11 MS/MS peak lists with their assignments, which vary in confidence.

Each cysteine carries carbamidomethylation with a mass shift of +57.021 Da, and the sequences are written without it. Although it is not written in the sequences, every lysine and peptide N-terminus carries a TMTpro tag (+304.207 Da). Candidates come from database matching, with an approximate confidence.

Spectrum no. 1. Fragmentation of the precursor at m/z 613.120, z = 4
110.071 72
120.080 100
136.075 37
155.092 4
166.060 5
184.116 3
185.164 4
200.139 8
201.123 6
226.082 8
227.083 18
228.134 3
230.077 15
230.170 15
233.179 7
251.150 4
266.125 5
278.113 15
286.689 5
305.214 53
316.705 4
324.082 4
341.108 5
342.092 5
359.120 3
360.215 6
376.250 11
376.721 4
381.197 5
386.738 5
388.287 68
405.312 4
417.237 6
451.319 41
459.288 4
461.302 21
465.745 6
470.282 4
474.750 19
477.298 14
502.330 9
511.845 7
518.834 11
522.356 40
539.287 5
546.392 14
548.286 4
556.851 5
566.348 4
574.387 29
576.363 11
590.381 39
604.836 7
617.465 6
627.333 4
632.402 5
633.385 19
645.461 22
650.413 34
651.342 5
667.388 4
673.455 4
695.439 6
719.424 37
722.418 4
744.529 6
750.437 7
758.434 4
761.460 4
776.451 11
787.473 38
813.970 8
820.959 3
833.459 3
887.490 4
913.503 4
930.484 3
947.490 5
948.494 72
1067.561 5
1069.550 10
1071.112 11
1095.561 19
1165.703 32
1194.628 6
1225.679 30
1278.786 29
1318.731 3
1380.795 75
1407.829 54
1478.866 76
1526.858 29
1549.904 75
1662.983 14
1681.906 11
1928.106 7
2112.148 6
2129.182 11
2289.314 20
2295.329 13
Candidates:
- AKLDELE[Methyl]GALHQAK | 80%
Matched peaks: {"y1": 451.32, "y2": 522.36, "y3": 650.41, "y4": 787.47, "b1": 376.25, "b4^2": 518.83, "b5": 1165.70, "b6": 1278.79, "b8": 1478.87, "b9": 1549.90, "b10": 1662.98, "b12": 1928.11, "y3-18": 632.40, "y3-17": 633.39, "Imm-H": 110.07, "tag ion": 305.21}

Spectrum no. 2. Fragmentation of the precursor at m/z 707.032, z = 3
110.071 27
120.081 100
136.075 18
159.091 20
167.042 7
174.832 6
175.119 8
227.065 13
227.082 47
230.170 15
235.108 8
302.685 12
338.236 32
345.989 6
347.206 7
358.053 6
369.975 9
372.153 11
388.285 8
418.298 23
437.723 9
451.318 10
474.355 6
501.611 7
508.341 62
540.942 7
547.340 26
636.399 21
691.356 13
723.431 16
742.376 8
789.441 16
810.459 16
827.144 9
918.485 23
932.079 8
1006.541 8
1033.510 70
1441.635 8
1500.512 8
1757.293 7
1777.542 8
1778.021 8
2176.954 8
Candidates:
- LEGGQEDFESSGAGK | 99%
Matched peaks: {"y1": 451.32, "y2": 508.34, "y4": 636.40, "y5": 723.43, "y6": 810.46, "b1": 418.30, "b2": 547.34, "b5": 789.44, "b6": 918.49, "b7": 1033.51, "internal-EGGQ": 372.15, "Imm-F": 120.08}

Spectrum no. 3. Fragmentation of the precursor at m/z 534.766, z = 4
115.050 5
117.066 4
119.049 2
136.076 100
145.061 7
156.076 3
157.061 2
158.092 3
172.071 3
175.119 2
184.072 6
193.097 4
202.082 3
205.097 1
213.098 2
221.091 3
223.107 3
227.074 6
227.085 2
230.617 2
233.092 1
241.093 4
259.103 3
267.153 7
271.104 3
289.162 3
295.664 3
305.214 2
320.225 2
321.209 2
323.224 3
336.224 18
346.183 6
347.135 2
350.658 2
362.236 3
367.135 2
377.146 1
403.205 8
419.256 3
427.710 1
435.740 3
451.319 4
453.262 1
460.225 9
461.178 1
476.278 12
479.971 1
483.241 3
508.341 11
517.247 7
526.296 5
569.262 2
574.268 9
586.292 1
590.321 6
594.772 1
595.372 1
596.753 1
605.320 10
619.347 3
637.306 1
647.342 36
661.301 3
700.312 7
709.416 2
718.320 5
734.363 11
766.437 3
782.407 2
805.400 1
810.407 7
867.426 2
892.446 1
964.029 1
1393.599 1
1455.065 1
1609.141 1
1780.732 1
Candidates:
- GGGEEASGSGGGYGGGSGK | 99%
Matched peaks: {"y1": 451.32, "y2": 508.34, "y3": 595.37, "y5": 709.42, "y6": 766.44, "b1": 362.24, "b2": 419.26, "b3": 476.28, "b4": 605.32, "b5": 734.36, "b6": 805.40, "internal-GGG": 172.07, "internal-GSG-18": 184.07, "internal-GSG": 202.08, "internal-GSGG": 259.10, "Imm-Y": 136.08, "tag ion": 305.21}

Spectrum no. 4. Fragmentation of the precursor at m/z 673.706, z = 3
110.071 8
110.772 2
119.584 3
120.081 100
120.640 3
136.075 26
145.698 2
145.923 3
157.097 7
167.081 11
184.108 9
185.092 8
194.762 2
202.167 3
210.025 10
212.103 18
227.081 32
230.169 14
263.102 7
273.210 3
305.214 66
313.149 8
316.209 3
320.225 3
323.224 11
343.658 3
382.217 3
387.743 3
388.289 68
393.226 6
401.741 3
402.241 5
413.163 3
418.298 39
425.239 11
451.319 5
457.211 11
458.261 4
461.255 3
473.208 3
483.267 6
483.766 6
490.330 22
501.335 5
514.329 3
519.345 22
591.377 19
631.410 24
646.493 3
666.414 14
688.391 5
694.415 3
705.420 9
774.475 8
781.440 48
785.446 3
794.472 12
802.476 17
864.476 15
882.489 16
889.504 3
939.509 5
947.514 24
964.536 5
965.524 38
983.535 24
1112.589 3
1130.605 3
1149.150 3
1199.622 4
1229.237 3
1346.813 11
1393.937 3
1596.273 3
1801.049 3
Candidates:
- LTFDTTFSPNT[Dehydrated]GK | 35%
Matched peaks: {"y1": 451.32, "y3": 591.38, "y4": 705.42, "y5": 802.48, "y5^2": 401.74, "y6": 889.50, "b1": 418.30, "b2": 519.35, "b3": 666.41, "b4": 781.44, "b5": 882.49, "b6": 983.54, "b7": 1130.61, "y2-18": 490.33, "y4-17": 688.39, "y5-17": 785.45, "y5-17^2": 393.23, "b2-18": 501.34, "b5-18": 864.48, "b6-18": 965.52, "b7-18": 1112.59, "b8-18": 1199.62, "internal-SP-28": 157.10, "internal-SP-18": 167.08, "internal-PN-28": 184.11, "internal-SP": 185.09, "internal-PN": 212.10, "internal-FD": 263.10, "Imm-F": 120.08, "tag ion": 305.21}

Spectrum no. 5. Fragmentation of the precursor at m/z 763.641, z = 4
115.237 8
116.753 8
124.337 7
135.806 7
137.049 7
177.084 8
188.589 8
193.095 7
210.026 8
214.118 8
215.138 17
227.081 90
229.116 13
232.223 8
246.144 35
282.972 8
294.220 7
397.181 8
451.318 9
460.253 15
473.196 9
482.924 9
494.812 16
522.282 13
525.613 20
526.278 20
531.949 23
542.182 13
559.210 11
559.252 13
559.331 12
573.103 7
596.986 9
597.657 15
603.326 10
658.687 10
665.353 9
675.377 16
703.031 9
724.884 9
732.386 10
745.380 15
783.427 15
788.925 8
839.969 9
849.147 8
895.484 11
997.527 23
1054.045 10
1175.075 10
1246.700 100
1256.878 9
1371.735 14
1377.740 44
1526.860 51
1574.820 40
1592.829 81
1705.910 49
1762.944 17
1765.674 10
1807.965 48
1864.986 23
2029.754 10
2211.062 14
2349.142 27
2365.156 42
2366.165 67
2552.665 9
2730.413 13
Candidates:
- NHKEEMSQLTGQNSGDVNVEIN | 90%
Matched peaks: {"y2": 246.14, "b3^2": 494.81, "b4^2": 559.33, "b5": 1246.70, "b6": 1377.74, "b8": 1592.83, "b9": 1705.91, "b16": 2365.16, "y2-17": 229.12, "b8-18": 1574.82, "b16 iso1": 2366.17}

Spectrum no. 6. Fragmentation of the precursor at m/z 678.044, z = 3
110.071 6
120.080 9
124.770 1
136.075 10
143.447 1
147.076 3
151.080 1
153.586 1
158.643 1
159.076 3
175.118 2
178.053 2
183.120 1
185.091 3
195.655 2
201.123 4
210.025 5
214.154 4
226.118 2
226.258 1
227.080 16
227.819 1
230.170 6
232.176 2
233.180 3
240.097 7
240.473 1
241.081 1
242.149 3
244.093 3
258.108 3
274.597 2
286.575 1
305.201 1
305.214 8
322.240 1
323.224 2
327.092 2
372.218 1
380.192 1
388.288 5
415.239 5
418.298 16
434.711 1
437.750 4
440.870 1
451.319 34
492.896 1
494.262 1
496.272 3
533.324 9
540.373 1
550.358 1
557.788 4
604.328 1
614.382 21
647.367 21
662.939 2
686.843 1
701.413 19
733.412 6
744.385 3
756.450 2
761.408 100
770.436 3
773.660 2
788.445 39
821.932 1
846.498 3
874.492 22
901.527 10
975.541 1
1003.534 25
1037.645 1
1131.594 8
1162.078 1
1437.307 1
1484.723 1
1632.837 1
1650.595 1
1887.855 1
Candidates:
- IDNNIEQISSYK | 99%
Matched peaks: {"y1": 451.32, "y2": 614.38, "y3": 701.41, "y4": 788.45, "y5": 901.53, "b1": 418.30, "b2": 533.32, "b3": 647.37, "b4": 761.41, "b5": 874.49, "b6": 1003.53, "b7": 1131.59, "y4-18": 770.44, "b4-17": 744.39, "a4": 733.41, "a5": 846.50, "a6": 975.54, "internal-IS": 201.12, "internal-QI-28": 214.15, "internal-EQ-18": 240.10, "internal-QI": 242.15, "internal-EQ": 258.11, "Imm-Y": 136.08, "tag ion": 305.21}

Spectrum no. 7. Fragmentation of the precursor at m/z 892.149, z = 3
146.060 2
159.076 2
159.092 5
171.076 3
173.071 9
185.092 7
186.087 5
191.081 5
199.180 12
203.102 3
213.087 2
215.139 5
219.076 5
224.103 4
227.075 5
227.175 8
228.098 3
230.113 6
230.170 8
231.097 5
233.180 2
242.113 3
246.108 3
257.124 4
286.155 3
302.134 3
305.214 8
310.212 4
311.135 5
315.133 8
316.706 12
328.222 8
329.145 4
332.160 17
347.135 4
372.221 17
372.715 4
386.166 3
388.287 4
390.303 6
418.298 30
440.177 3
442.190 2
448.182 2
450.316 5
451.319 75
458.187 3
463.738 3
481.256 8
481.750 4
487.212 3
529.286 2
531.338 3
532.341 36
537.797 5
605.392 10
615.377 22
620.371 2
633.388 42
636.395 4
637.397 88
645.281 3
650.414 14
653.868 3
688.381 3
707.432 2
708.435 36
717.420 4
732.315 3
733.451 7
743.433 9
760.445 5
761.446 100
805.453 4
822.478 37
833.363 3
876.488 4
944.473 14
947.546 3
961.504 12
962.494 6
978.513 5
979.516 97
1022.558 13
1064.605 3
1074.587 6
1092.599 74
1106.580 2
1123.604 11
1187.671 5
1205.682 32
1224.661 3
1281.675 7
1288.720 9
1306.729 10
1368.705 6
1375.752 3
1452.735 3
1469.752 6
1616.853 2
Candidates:
- INTQW[Dioxidation]LLTSGTTEANAWK | 90%
Matched peaks: {"y1": 451.32, "y2": 637.40, "y3": 708.44, "y4": 822.48, "y6": 1022.56, "y7": 1123.60, "y8": 1224.66, "y9": 1281.68, "y10": 1368.71, "y11": 1469.75, "b1": 418.30, "b2": 532.34, "b3": 633.39, "b4": 761.45, "b5": 979.52, "b6": 1092.60, "b7": 1205.68, "b8": 1306.73, "y2-17": 620.37, "y4-17": 805.45, "y5-17": 876.49, "y7-17": 1106.58, "y11-17": 1452.74, "b3-18": 615.38, "b4-18": 743.43, "b5-18": 961.50, "b5-17": 962.49, "b6-18": 1074.59, "b7-18": 1187.67, "b8-18": 1288.72, "b9-18": 1375.75, "a1": 390.30, "a3": 605.39, "a4": 733.45, "a6": 1064.61, "internal-GT": 159.08, "internal-TT-18": 185.09, "internal-AN": 186.09, "internal-LL-28": 199.18, "internal-TT": 203.10, "internal-TE-18": 213.09, "internal-LT": 215.14, "internal-LL": 227.18, "internal-TSG-18": 228.10, "internal-TQ": 230.11, "internal-TE": 231.10, "internal-TSG": 246.11, "internal-ANA": 257.12, "internal-TEA": 302.13, "internal-LLT-18": 310.21, "internal-LLT": 328.22, "internal-W[Dioxidation]L": 332.16, "internal-QW[Dioxidation]": 347.14, "internal-EANA": 386.17, "internal-TQW[Dioxidation]": 448.18, "Imm-W": 159.09, "tag ion": 305.21}

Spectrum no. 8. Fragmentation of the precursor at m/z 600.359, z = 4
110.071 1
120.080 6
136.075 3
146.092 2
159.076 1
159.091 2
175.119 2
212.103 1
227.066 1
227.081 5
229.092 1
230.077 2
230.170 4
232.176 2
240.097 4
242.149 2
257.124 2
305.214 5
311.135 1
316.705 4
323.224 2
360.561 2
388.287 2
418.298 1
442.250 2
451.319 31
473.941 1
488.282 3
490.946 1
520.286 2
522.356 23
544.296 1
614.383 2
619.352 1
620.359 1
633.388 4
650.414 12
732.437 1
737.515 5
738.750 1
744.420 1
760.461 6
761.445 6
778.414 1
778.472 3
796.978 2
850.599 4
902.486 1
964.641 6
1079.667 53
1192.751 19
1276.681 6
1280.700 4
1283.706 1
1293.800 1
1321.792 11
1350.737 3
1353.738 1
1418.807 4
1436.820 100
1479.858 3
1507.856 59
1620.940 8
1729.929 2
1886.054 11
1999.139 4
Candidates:
- KLNDLEDALQQAK | 99%
Matched peaks: {"y1": 451.32, "y2": 522.36, "y3": 650.41, "y4": 778.47, "b1": 737.52, "b2": 850.60, "b3": 964.64, "b4": 1079.67, "b5": 1192.75, "b6": 1321.79, "b7": 1436.82, "b8": 1507.86, "b9": 1620.94, "y3-17": 633.39, "y4-18": 760.46, "y4-17": 761.45, "b7-18": 1418.81, "a6": 1293.80, "a8": 1479.86, "internal-ND": 230.08, "internal-LQ": 242.15, "internal-QQ": 257.12, "tag ion": 305.21}

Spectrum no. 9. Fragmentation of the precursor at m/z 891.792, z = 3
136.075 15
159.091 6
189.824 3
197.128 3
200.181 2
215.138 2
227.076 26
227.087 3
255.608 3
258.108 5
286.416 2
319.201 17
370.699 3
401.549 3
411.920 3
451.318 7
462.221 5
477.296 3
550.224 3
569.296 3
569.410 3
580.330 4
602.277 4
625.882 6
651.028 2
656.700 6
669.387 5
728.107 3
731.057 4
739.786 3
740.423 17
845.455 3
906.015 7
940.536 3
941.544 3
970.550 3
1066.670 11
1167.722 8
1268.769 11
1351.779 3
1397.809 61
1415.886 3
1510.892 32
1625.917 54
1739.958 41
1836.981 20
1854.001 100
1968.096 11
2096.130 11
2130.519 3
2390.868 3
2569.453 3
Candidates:
- SKELTTEIDSNIEQM[Oxidation]SSH | 65%
Matched peaks: {"b3^2": 477.30, "b4": 1066.67, "b5": 1167.72, "b6": 1268.77, "b7": 1397.81, "b8": 1510.89, "b9": 1625.92, "b12^2": 970.55, "b6-18^2": 625.88}

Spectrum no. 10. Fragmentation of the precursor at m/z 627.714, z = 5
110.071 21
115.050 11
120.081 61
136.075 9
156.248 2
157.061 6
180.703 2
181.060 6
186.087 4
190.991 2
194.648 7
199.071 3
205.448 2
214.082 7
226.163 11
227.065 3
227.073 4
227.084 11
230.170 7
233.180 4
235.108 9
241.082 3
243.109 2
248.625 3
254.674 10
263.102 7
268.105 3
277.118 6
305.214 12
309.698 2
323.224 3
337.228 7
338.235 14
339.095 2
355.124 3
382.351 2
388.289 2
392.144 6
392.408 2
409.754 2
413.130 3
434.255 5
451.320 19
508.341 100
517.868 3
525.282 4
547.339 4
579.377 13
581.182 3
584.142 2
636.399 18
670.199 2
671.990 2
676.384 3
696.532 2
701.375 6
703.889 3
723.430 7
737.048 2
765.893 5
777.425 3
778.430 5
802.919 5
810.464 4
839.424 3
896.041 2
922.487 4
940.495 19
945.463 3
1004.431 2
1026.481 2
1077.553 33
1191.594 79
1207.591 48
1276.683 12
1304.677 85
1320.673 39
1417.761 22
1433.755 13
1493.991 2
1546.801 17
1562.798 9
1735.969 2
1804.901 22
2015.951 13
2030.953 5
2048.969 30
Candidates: no peptide assigned

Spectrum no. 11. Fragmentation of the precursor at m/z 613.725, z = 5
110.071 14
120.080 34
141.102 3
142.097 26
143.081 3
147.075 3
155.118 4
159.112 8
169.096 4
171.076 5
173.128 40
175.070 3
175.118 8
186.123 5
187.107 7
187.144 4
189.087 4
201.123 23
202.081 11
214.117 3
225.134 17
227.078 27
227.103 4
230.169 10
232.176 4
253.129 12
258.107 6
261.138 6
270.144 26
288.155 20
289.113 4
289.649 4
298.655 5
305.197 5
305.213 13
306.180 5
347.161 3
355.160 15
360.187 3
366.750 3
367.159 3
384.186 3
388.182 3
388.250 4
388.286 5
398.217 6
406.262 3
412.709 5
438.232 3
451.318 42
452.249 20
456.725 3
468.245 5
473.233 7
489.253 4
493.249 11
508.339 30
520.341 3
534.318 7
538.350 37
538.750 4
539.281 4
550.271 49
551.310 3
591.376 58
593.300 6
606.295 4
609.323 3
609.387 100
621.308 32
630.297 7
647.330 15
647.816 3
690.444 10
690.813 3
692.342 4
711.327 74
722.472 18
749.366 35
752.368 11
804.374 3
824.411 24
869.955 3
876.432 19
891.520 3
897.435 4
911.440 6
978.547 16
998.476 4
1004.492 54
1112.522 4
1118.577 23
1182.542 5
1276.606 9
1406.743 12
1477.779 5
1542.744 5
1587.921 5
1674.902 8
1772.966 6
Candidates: no reliable match

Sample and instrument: This one is from Rattus norvegicus. The digest was prepared with trypsin. The instrument used was Orbitrap Exploris 480. Charge deconvolution was applied to those fragments whose charge was readable.